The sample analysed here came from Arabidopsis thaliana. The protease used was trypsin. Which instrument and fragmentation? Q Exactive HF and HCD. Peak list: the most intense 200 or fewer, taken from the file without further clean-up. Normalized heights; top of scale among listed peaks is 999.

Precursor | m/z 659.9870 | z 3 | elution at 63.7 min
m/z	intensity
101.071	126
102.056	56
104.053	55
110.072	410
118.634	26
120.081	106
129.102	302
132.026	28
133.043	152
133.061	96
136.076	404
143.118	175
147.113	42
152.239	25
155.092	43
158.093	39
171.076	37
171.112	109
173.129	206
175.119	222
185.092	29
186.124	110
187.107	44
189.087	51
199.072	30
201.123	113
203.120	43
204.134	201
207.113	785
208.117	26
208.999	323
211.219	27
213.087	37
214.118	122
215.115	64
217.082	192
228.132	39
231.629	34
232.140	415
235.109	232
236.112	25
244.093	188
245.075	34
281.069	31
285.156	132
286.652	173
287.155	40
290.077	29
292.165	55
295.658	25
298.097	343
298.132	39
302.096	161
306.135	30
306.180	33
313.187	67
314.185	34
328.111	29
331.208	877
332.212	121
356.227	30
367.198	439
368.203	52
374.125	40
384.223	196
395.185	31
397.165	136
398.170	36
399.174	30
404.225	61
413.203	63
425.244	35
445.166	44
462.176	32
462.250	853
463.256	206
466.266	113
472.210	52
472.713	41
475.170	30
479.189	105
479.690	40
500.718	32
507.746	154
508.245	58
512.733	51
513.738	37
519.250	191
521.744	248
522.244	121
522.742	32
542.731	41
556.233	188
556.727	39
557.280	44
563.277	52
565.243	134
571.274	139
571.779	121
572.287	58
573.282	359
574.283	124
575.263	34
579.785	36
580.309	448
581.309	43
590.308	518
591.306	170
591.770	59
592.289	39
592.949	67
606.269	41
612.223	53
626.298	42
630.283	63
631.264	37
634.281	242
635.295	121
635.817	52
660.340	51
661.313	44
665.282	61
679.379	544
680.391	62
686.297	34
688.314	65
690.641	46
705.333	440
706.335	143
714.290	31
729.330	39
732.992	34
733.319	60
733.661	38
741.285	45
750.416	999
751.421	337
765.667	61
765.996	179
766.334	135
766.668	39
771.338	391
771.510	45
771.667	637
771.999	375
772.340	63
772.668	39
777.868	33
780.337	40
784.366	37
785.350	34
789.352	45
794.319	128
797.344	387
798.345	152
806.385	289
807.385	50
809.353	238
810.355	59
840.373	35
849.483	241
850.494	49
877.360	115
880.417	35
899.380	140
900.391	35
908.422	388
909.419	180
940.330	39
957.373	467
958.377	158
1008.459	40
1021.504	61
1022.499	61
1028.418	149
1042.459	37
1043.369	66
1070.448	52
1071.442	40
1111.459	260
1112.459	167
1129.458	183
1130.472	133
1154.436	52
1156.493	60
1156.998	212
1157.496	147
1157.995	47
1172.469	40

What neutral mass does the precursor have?
Applying (m/z − 1.00728) × 3 yields 1976.939 Da.

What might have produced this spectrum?
SFYKEEDETVAVNVYGK
Certainty: firm, 99%

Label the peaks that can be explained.
ion	m/z
immonium E	102.056
immonium F	120.081
y1-H2O+	129.102
immonium Y	136.076
y1+	147.113
y2-H2O+	186.124
y2-NH3+	187.107
y2+	204.134
a2+	207.113
a2+ isotope	208.117
b2+	235.109
b2+ isotope	236.112
int. AVN	285.156
int. VNV	313.187
y3+	367.198
y3+ isotope	368.203
int. VAVN	384.223
y8++	425.244
y4+	466.266
int. EDET	475.170
b9-H2O++	556.233
b9-NH3++	556.727
b9++	565.243
y5+	580.309
y5+ isotope	581.309
y6+	679.379
y7+	750.416
y7+ isotope	751.421
b14++	806.385
y8+	849.483
y8+ isotope	850.494
b7+	899.380
b7+ isotope	900.391
b8+	1028.418
b9-H2O+	1111.459
b9-H2O+ isotope	1112.459
Probable second peptide in the scan: KLC(+57.02)EYDVIC(+57.02)YDDQTR, charge 3, m/z 659.96; its peaks: y1+ 175.119, y3+ 404.225, y4+ 519.250, y5+ 634.281, y6+ 797.344, b6+ 809.353, b7+ 908.422, y7+ 957.373, b8+ 1021.504